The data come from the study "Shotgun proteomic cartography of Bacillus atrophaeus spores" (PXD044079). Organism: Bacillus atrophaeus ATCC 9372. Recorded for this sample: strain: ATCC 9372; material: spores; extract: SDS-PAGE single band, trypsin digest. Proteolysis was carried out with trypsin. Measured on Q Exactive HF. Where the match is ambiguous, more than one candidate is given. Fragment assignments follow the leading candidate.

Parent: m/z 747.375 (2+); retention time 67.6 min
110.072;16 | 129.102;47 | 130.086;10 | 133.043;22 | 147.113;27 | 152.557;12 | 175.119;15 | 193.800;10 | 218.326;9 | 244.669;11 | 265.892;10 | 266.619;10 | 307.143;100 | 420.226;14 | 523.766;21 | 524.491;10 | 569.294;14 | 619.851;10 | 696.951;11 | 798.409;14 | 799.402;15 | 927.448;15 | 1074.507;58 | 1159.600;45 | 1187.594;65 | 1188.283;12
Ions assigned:
129.102  y1-H2O
130.086  y1-NH3
133.043  C(cam) immonium
147.113  y1
307.143  y2
420.226  y3
569.294  y9^2
798.409  b8
927.448  b9
1074.507  b10
1159.600  a11
1187.594  b11
Interpretation: AGVEIRGDEFIC[Carbamidomethyl]K, very high
Mods: carbamidomethylation on C12
Molecular formula: C64H104N18O21S
Calculated monoisotopic mass: 1492.7344 Da
Explained intensity: 71%
Cleavages seen: 6 of 12
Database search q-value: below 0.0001
Protein match: Gamma-glutamyl phosphate reductase (proA, A0ABM5LVA7)
Position in protein: 282-294
Neutral mass: 1492.735 Da
Order taken from the database: A1-E4, I5-D8